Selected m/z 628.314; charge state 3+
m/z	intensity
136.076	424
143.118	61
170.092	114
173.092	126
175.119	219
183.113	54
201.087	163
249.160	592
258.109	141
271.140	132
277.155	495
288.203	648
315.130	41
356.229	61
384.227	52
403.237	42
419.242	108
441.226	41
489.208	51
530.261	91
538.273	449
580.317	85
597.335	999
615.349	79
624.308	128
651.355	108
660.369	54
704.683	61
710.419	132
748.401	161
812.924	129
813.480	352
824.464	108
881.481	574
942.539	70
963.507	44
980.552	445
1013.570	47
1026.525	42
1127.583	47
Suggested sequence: AEGLEQQTDFLLPHER
ID confidence: 99%
Other possibilities: none in contention
Mods: none
Formula: C82H127N23O28
Calculated monoisotopic mass: 1881.9221 Da
Matched intensity: 16%
Source protein: Zinc finger protein 318 (Znf318, Q99PP2)
Protein positions: 514-529
Protein's organism: Mus musculus
Measured neutral mass: 1881.920 Da
Residues the ladder does not order: A1-E2, L4-Q7, T8-L11, P13-E15
Annotated peaks:
a2 173.092
y1 175.119
b2 201.087
b3 258.109
y4 538.273
y5 651.355
y9 1127.583
Further peaks fit a co-eluting peptide: IYVGNLPPDIR (2+, m/z 628.85): b2 277.155, y2 288.203, y5 597.335, b6 660.369, y6 710.419, y7 824.464, y8 881.481, y9 980.552

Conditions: The material is from Mus musculus. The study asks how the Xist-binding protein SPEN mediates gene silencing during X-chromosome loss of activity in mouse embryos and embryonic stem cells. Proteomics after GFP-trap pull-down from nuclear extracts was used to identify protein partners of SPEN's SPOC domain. Sample conditions: material: nuclear extract; extract: GFP-trap immunoprecipitate. Cleavage enzyme: trypsin. The instrument in this experiment was Q Exactive HF-X; ions were fragmented by HCD.